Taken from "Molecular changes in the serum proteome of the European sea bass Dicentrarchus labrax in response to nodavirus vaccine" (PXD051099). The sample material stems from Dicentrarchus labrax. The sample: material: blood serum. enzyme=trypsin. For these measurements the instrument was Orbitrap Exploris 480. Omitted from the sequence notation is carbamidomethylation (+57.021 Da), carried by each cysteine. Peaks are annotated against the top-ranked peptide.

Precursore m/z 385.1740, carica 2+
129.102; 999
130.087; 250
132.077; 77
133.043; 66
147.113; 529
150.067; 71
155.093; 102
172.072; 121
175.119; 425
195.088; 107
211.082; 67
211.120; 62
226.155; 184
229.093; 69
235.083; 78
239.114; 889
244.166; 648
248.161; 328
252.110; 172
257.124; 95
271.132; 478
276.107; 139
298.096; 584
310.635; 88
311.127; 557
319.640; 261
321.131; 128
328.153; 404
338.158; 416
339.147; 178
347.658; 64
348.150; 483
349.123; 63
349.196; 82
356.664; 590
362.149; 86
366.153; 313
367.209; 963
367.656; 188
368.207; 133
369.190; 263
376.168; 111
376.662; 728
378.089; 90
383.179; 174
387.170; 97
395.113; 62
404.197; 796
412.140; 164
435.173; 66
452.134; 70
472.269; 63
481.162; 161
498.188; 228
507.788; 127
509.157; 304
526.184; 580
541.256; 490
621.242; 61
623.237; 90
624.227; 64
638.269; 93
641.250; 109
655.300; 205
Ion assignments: [(147.113, "y1+ +K"), (244.166, "y2+ +P"), (404.197, "y3+ +C"), (541.256, "y4+ +H"), (271.132, "y4++"), (655.300, "y5+ +N"), (328.153, "y5++"), (356.664, "y6++ +G"), (229.093, "b3+ +GGN"), (366.153, "b4+ +H"), (526.184, "b5+ +C"), (623.237, "b6+ +P"), (129.102, "y1-H2O+"), (130.087, "y1-NH3+"), (226.155, "y2-H2O+"), (387.170, "y3-NH3+"), (638.269, "y5-NH3+"), (319.640, "y5-NH3++"), (348.150, "y6-NH3++"), (211.082, "b3-H2O+"), (349.123, "b4-NH3+"), (509.157, "b5-NH3+"), (338.158, "a4+"), (498.188, "a5+"), (376.168, "precursor-H2O++"), (376.662, "precursor-NH3++"), (172.072, "internal GN"), (252.110, "internal NH"), (298.096, "internal HC"), (412.140, "internal NHC"), (133.043, "Imm-C(cam)")]
Best candidate: GGNHCPK
Estimated confidence: confident, 99%
PTMs: only the fixed ones
Elemental formula: C30H48N12O10S
Precursor error: -0.3 ppm
Intensity explained: 63%
Backbone bonds with an ion: 6 of 6
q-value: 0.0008
Neutral mass: 768.333 Da
Cleavage: one end was not made by the enzyme